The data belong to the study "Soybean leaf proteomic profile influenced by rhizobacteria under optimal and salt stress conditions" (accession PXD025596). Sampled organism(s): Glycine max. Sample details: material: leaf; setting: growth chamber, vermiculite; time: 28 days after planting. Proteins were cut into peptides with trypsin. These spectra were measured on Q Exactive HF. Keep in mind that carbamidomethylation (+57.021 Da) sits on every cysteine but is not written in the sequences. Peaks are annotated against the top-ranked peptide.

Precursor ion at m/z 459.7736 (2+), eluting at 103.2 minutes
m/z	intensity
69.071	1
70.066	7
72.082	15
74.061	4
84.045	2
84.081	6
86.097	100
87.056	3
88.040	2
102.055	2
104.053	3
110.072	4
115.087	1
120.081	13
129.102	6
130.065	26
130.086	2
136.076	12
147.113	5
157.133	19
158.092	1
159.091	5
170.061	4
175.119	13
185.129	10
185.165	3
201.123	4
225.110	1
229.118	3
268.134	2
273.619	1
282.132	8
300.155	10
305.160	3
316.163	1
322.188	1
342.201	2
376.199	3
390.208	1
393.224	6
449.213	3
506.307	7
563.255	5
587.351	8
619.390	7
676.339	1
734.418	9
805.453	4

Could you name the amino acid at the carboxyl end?
Arginine [R].

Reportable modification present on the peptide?
None to report.

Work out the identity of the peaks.
175.119  y1
322.188  y2
393.224  y3
506.307  y4
619.390  y5
734.418  y6
805.453  y7
185.129  b2
300.155  b3
158.092  y1-NH3
305.160  y2-NH3
376.199  y3-NH3
157.133  a2
201.123  DL-CO internal
229.118  DL internal
342.201  DLL internal
86.097  immonium L/I
88.040  immonium D
120.081  immonium F

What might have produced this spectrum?
LADLLAFR
P(correct): 99%
Other possibilities: none close

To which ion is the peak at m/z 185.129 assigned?
m/z 185.129 is assigned as b2, that is, the first 2 residues (LA), charge 1+.